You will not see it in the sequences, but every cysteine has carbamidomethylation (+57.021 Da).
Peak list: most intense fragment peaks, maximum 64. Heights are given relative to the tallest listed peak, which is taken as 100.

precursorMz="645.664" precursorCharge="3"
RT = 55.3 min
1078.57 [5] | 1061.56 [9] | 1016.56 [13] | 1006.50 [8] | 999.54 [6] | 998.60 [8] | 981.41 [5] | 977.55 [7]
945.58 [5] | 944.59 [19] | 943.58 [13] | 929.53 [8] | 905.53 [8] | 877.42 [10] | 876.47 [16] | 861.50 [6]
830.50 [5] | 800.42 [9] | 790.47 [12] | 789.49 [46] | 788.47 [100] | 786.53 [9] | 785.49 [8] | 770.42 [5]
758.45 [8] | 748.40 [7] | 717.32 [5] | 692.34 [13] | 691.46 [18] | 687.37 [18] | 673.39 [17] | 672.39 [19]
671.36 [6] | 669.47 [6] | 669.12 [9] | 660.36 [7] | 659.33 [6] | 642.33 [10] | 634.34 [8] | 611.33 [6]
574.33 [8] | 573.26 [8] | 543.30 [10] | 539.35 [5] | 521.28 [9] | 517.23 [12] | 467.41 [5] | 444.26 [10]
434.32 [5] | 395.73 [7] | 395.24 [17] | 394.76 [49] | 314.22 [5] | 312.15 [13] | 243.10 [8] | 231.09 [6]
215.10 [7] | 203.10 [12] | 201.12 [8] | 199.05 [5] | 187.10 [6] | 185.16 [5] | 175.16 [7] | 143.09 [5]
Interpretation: MGSLQGILESMPGLSGMVK
Estimated probability: 99%
Elemental formula: C82H143N21O26S3; Monoisotopic mass: 1933.9675 Da; Matched intensity: 49%; Bonds covered: 12 of 18; Protein match: Signal recognition particle 54 kDa protein (srp54, A9A214); Residues: 340-358; Organism: Nitrosopumilus maritimus; Precursor neutral mass: 1933.970 Da; Order taken from the database: M1-S3, L4-Q5, G16-K19
Annotated peaks:
* 434.32 = y4
* 521.28 = y5
* 634.34 = y6
* 691.46 = y7
* 788.47 = y8
* 394.76 = y8(2+)
* 1006.50 = y10
* 830.50 = y16(2+)
* 517.23 = b5
* 574.33 = b6
* 687.37 = b7
* 800.42 = b8
* 929.53 = b9
* 1016.56 = b10
* 770.42 = y8-18
* 672.39 = y13-18(2+)
* 642.33 = b13-18(2+)
* 659.33 = a7
* 789.49 = y8 iso1

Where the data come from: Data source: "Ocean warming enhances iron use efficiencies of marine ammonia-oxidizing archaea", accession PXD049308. The sample analysed here came from Nitrosopumilus maritimus SCM1. Sample conditions: strain: SCM1; material: whole cells; medium: trace metal clean medium with 1 mM ammonia. Peptides were generated by digestion with trypsin. Instrument | Orbitrap Fusion. Fragment masses are of low resolution, good to about 0.5 m/z.